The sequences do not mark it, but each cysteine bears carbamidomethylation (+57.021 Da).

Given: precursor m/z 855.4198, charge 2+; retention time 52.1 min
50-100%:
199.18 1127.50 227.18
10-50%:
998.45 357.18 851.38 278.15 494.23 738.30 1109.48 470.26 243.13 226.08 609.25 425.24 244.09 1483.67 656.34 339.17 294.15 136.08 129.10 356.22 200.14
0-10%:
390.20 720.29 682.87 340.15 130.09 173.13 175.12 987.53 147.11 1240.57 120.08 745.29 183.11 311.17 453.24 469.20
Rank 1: ILENIEFLEDTDMK - confident, 99%
Calculated mass: 1708.8230 Da
Precursor mass error: +1.2 ppm
Intensity explained: 84%
Protein: Vascular cell adhesion protein 1 (VCAM1, P19320)
Position in protein: 446-459
Species: Homo sapiens
Stretches of unproven order: T11-D12
Ion assignments: 147.11 (y1), 278.15 (y2), 494.23 (y4), 609.25 (y5), 738.30 (y6), 851.38 (y7), 998.45 (y8), 1127.50 (y9), 1240.57 (y10), 1483.67 (y12), 227.18 (b2), 356.22 (b3), 470.26 (b4), 129.10 (y1-H2O), 130.09 (y1-NH3), 720.29 (y6-H2O), 1109.48 (y9-H2O), 453.24 (b4-NH3), 199.18 (a2), 226.08 (EN-H2O internal), 243.13 (LE internal), 244.09 (EN internal), 339.17 (LEN-H2O internal), 357.18 (LEN internal), 390.20 (IEF internal), 120.08 (immonium F)

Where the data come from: The sample comes from Homo sapiens. Precursor fragmentation: HCD.